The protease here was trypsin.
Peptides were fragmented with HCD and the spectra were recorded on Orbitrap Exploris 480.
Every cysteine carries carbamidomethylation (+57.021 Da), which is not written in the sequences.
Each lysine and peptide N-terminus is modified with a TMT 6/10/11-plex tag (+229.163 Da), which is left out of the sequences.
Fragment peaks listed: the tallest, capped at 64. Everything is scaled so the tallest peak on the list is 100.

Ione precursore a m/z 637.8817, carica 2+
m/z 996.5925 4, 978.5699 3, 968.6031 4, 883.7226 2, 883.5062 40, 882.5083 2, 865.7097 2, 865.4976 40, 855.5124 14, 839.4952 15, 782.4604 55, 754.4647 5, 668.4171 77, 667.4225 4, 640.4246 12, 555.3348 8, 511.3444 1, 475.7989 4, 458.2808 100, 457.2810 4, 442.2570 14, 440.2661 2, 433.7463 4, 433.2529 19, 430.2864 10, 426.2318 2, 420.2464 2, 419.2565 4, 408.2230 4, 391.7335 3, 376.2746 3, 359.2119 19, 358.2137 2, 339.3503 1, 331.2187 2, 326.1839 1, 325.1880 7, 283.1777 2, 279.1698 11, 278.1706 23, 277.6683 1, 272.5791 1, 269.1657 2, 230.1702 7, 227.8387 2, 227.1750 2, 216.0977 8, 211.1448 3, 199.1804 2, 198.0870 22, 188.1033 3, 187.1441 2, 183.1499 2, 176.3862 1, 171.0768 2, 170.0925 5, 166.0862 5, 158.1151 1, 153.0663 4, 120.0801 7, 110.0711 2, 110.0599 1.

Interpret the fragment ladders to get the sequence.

Charge 2+ and m/z 637.8817 put the neutral mass of the precursor at 1273.749 Da.

b ladder as read from the N-terminus, with a proton (1.007) as the base:
b1 359.2119: +358.2046 = E with the terminal +229.16
b2 458.2808: +99.0689 = V
b3 555.3348: +97.0540 = P
b4 668.4171: +113.0823 = L/I
b5 782.4604: +114.0433 = N
b6 883.5062: +101.0458 = T
b7 996.5925: +113.0863 = L/I
From: last b ion; to: whole peptide (MH+ - H2O); difference: 260.15 = a gap (could be F + L/I, in either order)

These singly charged ions give only part of the sequence: EVPLNTL<gap 260.15>. Leu and Ile weigh the same, so both are written L.

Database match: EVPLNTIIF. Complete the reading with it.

The gap of 260.15 is IF, calculated 260.152.
Whole peptide: calculated 1273.748 Da, measured 1273.749.

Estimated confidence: near certain
What each peak is: {"y1": 166.0862, "y2": 279.1698, "b1": 359.2119, "b2": 458.2808, "b3": 555.3348, "b4": 668.4171, "b5": 782.4604, "b6": 883.5062, "b7": 996.5925, "b2-H2O": 440.2661, "b6-H2O": 865.4976, "a1": 331.2187, "a2": 430.2864, "a4": 640.4246, "a5": 754.4647, "a6": 855.5124, "a7": 968.6031, "PL-CO internal": 183.1499, "NT-CO internal": 188.1033, "NT-H2O internal": 198.0870, "II-CO internal": 199.1804, "PL internal": 211.1448, "NT internal": 216.0977, "II internal": 227.1750, "PLN internal": 325.1880, "PLNT internal": 426.2318, "imm F": 120.0801, "cleaved tag": 230.1702}